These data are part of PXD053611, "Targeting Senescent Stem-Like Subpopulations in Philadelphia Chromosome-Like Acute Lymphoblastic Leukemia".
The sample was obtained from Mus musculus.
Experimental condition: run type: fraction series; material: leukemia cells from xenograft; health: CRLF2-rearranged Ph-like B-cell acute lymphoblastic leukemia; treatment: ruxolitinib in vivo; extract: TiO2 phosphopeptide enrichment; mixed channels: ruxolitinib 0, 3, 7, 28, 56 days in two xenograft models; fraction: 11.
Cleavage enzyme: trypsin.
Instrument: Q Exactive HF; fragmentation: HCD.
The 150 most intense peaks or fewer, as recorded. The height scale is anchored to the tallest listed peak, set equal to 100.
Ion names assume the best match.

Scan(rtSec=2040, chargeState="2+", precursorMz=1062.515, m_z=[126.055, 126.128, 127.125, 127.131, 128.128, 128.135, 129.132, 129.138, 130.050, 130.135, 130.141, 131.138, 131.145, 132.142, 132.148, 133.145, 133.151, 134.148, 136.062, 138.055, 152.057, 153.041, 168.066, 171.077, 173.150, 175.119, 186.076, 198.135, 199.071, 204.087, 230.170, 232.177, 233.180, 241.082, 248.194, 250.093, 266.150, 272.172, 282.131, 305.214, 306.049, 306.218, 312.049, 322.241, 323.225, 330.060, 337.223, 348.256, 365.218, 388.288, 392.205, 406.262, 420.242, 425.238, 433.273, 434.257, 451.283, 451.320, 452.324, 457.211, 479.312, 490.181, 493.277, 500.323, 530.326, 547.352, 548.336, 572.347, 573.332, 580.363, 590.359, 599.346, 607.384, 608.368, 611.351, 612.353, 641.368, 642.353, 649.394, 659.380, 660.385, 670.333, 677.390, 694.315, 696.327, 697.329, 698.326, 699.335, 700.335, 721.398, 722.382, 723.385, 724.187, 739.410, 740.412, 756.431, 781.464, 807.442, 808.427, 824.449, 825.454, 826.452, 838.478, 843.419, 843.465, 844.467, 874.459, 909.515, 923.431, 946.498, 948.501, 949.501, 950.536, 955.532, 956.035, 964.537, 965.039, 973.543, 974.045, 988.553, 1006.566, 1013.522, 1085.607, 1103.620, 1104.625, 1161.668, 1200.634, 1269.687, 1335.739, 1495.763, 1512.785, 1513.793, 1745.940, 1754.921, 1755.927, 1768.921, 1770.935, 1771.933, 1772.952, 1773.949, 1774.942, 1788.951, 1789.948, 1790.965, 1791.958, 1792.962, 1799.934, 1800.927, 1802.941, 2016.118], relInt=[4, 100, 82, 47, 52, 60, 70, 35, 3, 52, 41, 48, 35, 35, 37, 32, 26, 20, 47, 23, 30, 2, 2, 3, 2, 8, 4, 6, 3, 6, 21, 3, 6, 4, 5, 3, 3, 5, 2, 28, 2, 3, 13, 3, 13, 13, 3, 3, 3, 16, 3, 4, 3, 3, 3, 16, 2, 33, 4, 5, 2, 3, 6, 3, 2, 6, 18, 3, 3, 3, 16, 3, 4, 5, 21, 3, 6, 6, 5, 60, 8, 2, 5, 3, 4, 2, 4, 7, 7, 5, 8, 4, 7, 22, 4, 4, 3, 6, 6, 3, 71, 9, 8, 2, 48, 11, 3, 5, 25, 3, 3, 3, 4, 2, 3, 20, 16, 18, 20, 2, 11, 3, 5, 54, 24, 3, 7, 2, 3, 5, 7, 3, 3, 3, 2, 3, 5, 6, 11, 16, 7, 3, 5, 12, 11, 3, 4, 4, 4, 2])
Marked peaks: reporter ion (126.128) | reporter ion (127.125) | reporter ion (129.132) | reporter ion (128.135) | b3-H3PO4 (659.380) | y7 (1103.620) | reporter ion (128.128) | reporter ion (130.135) | reporter ion (131.138) | reporter ion (127.131) | reporter ion (130.141) | reporter ion (132.148) | reporter ion (131.145) | reporter ion (129.138) | reporter ion (132.142) | y1 (451.320) | reporter ion (133.145) | whole tag (305.214) | reporter ion (133.151) | b5-H3PO4 (923.431) | y7 13C (1104.625) | y3 (739.410) | y2 (611.351) | reporter ion (134.148) | b2 (590.359) | b1 (434.257) | y6 (1006.566) | b3-H3PO4 13C (660.385) | y4 (838.478) | y3-NH3 (722.382) | int. PPAVQ (493.277) | y5 (909.515) | y3-H2O (721.398) | b4-H3PO4 (756.431) | a1 (406.262) | y3 13C (740.412) | y1 13C (452.324) | y3-NH3 13C (723.385) | b2-NH3 (573.332) | int. PPA (266.150) | b2-H2O (572.347) | y2 13C (612.353) | whole tag 13C (306.218) | precursor-H3PO4^2 (1013.522) | int. PPAV (365.218) | y9-H3PO4 (1269.687)
Match: [TMTpro]-ERS[Phospho]PS[Phospho]PPAVQC[Carbamidomethyl]K[TMTpro] [99%]
PTMs: a TMTpro tag on the N-terminus, phosphorylation on S3, phosphorylation on S5, carbamidomethylation on C11 and a TMTpro tag on K12
Elemental formula: C72[13C]14H146N20[15N]4O31P2S
Intensity explained: 60%
Cleavages seen: 9 of 11
Source protein: Genetic suppressor element 1 (Gse1, Q3U3C9)
Taxon: Mus musculus
Stretches of unproven order: S3-S5